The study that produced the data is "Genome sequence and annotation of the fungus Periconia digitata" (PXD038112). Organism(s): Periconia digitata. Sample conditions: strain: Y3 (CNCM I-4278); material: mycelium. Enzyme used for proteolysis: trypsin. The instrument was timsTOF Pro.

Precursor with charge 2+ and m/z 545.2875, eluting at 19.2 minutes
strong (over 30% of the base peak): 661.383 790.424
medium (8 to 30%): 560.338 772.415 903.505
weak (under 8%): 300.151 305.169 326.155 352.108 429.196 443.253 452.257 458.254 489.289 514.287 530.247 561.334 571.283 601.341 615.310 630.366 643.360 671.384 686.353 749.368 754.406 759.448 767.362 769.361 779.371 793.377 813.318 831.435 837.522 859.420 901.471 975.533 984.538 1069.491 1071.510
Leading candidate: DAIETAAISAK
Reliability: 85%
Competing matches: another sequence or form (confidence 15%)
Explained intensity: 76%
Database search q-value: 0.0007
Source protein: Clathrin heavy chain (PDIGIT_LOCUS14676, A0A9W4XRF2)
Taxon: Periconia digitata
Residues the ladder does not order: D1-A2, A6-K11
Ion assignments:
* 300.15 = b3
* 429.20 = b4
* 443.25 = y9-H2O²⁺
* 452.26 = y9²⁺
* 530.25 = b5
* 560.34 = y6
* 643.36 = y7-H2O
* 661.38 = y7
* 772.42 = y8-H2O
* 790.42 = y8
* 903.51 = y9